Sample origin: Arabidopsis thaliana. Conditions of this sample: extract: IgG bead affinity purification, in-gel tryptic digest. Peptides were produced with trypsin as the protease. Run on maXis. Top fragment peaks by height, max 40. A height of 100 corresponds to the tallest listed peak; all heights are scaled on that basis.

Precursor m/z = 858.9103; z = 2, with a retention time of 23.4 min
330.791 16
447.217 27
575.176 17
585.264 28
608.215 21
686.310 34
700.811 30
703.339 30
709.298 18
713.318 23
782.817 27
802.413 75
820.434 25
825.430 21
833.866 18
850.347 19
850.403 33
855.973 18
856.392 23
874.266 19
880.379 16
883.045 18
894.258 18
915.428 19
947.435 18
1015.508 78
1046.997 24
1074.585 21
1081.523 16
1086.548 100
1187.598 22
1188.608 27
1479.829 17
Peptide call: NATNETANVVQQGQDK
ID confidence: 90%
PTMs: none
Formula: C68H113N23O29
Theoretical neutral mass: 1715.8075 Da
Bonds covered: 6 of 15
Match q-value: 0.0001
Assigned peaks: y4 = 447.217 | y6 = 703.339 | y7 = 802.413 | y9 = 1015.508 | y10 = 1086.548 | y11 = 1187.598 | b9 = 915.428 | y6-NH3 = 686.310 | precursor-NH3^2 = 850.403 | y11+i = 1188.608